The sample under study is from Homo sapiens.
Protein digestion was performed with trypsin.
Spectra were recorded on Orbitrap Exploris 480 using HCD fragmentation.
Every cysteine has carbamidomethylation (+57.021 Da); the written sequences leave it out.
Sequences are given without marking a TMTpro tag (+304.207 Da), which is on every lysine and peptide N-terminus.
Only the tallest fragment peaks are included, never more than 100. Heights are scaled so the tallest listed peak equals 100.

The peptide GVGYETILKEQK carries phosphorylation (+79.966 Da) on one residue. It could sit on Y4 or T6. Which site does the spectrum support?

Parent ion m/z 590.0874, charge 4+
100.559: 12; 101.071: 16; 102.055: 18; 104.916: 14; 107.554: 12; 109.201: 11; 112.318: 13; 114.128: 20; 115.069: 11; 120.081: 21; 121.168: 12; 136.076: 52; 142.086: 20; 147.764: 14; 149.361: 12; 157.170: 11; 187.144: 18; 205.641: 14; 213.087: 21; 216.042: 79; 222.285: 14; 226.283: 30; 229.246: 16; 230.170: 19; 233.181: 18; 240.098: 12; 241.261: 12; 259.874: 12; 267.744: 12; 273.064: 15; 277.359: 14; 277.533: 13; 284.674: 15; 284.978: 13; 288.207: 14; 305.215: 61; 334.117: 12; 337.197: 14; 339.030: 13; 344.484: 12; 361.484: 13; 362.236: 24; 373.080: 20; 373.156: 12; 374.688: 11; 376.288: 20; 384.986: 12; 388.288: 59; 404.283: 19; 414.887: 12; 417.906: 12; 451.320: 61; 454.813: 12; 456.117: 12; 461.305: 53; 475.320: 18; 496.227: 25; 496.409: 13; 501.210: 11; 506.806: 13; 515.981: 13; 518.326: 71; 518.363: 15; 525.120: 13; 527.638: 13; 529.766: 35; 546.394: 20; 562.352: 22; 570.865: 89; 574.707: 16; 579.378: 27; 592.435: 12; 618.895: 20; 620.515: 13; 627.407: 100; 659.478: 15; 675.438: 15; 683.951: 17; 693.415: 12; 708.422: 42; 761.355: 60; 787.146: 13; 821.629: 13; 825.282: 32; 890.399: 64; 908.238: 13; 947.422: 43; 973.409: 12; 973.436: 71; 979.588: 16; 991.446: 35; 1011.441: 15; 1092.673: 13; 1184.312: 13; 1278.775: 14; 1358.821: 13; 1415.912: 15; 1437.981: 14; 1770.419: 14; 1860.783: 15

Y4 bears the modification, and the peptide is GVGY[Phospho]ETILKEQK. What is seen for b4 at 761.355 and b5 at 890.399 fits Y4 and does not fit T6.

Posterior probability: 99%
Ion assignments: 101.07 (immonium Q), 102.06 (immonium E), 136.08 (immonium Y), 216.04 (immonium Y(ph)), 305.22 (tag ion), 362.24 (b1), 451.32 (y1), 461.31 (b2), 518.33 (b3), 562.35 (y2-NH3), 570.87 (y4^2), 579.38 (y2), 618.90 (y5-NH3^2), 627.41 (y5^2), 659.48 (internal ILK), 675.44 (y6-NH3^2), 683.95 (y6^2), 708.42 (y3), 761.36 (b4), 890.40 (b5), 973.44 (b6-H2O), 991.45 (b6)